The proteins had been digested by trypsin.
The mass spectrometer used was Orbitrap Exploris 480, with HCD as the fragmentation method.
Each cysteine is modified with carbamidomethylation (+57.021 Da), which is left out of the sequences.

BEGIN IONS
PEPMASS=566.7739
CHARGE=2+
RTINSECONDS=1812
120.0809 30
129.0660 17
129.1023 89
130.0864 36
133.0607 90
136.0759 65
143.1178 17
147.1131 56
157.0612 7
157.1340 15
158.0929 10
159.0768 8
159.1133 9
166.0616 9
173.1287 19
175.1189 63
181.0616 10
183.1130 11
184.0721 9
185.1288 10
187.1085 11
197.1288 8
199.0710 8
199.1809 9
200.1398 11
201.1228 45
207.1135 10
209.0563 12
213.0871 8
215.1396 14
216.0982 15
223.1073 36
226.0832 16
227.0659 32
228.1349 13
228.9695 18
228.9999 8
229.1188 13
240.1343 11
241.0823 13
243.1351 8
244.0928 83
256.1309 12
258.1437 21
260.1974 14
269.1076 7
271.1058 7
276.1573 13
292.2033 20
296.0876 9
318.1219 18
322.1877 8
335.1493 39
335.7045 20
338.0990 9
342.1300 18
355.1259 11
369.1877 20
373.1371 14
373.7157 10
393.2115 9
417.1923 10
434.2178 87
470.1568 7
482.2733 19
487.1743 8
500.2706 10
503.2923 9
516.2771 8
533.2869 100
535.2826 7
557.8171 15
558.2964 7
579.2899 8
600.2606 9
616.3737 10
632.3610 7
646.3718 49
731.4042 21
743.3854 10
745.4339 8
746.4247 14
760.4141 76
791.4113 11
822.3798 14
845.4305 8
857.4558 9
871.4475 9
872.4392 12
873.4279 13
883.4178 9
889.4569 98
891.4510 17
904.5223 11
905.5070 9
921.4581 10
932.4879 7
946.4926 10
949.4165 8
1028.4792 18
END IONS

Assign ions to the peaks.
175.1189 y1+ +R
335.1493 y2+ +C
434.2178 y3+ +V
533.2869 y4+ +V
646.3718 y5+ +L
760.4141 y6+ +N
889.4569 y7+ +E
244.0928 b2+ +DQ
373.1371 b3+ +E
487.1743 b4+ +N
600.2606 b5+ +L
158.0929 y1-NH3+
318.1219 y2-NH3+
417.1923 y3-NH3+
743.3854 y6-NH3+
871.4475 y7-H2O+
226.0832 b2-H2O+
227.0659 b2-NH3+
355.1259 b3-H2O+
470.1568 b4-NH3+
216.0982 a2+

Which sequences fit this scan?
DQENLVVCR
Estimated probability: 0.99

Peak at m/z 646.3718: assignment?
m/z 646.3718 = y5+; the last 5 residues (LVVCR), charge 1+.

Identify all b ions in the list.
b2, b3, b4 and b5.